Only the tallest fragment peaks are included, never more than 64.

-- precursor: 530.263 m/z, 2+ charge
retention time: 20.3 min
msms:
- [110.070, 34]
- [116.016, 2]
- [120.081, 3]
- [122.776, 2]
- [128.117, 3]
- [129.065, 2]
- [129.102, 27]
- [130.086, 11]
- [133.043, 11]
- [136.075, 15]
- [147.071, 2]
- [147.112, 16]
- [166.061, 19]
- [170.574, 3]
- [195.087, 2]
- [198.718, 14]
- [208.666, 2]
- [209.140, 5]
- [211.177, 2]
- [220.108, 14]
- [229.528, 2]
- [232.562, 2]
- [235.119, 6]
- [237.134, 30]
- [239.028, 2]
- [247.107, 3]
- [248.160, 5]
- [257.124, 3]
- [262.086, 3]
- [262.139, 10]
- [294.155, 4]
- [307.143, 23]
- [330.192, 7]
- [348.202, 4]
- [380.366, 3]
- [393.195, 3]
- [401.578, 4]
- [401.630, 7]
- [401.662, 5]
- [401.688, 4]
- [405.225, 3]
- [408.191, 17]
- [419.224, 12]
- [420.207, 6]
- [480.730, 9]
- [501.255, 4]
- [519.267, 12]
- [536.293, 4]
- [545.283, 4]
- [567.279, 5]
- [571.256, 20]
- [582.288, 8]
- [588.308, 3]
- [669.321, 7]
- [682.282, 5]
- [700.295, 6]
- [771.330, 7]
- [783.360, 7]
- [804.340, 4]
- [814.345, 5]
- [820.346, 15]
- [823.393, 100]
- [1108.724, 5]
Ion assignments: 110.070 = immonium H | 120.081 = immonium F | 129.102 = y1-H2O | 130.086 = y1-NH3 | 147.112 = y1 | 209.140 = a2 | 237.134 = b2 | 257.124 = int GAQ | 262.139 = y2 | 294.155 = b3 | 420.207 = y4 | 480.730 = y9(2+) | 567.279 = y5 | 823.393 = y8
ID: VHGAQFSADK
Certainty: secure
Chemical formula: C46H70N14O15; Intensity explained: 45%; Cleavages seen: 7 of 9; Organism: Schistosoma mansoni; Residues whose order the peaks leave open: A4-Q5, S7-A8
Apparently also in the isolation window: HPIGNC[Carbamidomethyl]QNSYGNTK [z=3] - 235.119 = b2 | 248.160 = y2 | 348.202 = b3 | 405.225 = b4 | 419.224 = y4 | 519.267 = b5 | 582.288 = y5 | 669.321 = y6 | 783.360 = y7

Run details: The sample comes from Schistosoma mansoni. Experimental condition: material: esophageal fragment of adult worm; time: adult, 45 days after mouse infection. Enzyme: trypsin. Acquisition instrument: Q Exactive HF.